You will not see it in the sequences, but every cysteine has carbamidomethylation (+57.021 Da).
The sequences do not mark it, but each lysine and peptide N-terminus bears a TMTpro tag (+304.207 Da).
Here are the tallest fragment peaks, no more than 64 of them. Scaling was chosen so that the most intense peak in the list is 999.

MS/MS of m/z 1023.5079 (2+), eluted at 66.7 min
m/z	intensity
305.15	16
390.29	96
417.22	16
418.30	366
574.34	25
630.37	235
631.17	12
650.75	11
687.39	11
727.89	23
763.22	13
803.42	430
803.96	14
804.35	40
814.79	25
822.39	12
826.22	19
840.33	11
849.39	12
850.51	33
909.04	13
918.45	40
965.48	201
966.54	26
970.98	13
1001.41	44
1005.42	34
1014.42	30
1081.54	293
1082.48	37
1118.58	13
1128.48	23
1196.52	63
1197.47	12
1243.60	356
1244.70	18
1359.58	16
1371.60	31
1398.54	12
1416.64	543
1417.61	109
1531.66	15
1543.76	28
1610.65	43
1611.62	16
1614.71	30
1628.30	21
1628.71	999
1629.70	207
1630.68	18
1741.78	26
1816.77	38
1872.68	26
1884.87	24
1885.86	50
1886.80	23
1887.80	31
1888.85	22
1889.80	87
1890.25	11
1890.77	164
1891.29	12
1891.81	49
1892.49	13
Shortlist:
#1 LPDGYDYDGATAATVGR (0.99)
Modified residues: only the fixed ones
Theoretical neutral mass: 2045.0026 Da
Mass error: -0.7 ppm
Explained intensity: 81%
Cleavages seen: 11 of 16
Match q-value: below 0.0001
From protein: Beta-galactosidase (KY5_7374, A0A291QLF4)
Location: 189-205
Taxon: Streptomyces formicae
Observed mass: 2045.001 Da
Residues the ladder does not order: P2-D3, G9-A10, T14-R17
Assigned peaks:
  390.29 a1
  418.30 b1
  574.34 y6
  630.37 b3
  687.39 b4
  803.42 y9
  814.79 y16(2+)
  850.51 b5
  918.45 y10
  965.48 b6
  966.54 b6 isotope
  1014.42 precursor-H2O(2+)
  1081.54 y11
  1082.48 y11 isotope
  1128.48 b7
  1196.52 y12
  1197.47 y12 isotope
  1243.60 b8
  1244.70 b8 isotope
  1371.60 b10
  1416.64 y14
  1417.61 y14 isotope
  1543.76 b12
  1610.65 y16-H2O
  1614.71 b13
  1628.71 y16
  1629.70 y16 isotope

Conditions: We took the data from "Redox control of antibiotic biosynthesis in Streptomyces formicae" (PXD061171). Material from Streptomyces formicae was analysed. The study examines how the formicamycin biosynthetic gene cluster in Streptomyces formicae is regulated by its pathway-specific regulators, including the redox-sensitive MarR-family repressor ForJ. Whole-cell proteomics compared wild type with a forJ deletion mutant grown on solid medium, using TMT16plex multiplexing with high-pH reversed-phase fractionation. Sample conditions: material: whole-cell biomass; medium: SFM agar; time: 5 days growth. Protease: trypsin. These are CID spectra acquired on Orbitrap Eclipse. Fragments were measured at unit resolution, so match them within 0.5 m/z.